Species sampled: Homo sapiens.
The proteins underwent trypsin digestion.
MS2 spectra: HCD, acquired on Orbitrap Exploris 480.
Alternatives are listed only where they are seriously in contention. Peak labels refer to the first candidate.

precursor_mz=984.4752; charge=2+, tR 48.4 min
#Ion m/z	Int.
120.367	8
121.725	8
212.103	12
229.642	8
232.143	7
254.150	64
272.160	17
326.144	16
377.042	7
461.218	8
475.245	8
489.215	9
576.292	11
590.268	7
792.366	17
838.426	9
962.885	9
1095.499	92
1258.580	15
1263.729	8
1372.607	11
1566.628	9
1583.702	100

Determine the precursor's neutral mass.
1966.936 Da, calculated as (m/z − 1.00728) × 2.

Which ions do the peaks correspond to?
232.143 (y2), 475.245 (y4), 576.292 (y5), 838.426 (y7), 1095.499 (y9), 1258.580 (y10), 1372.607 (y11), 1583.702 (y13), 792.366 (y13^2+), 272.160 (b3), 254.150 (b3-H2O), 212.103 (internal PN), 489.215 (internal PNNY)

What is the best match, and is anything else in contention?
{"GTILPNNYPC[+57.0215]YVTGWGR": "confident"}

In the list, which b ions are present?
b3.

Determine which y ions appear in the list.
y2, y4, y5, y7, y9, y10, y11 and y13.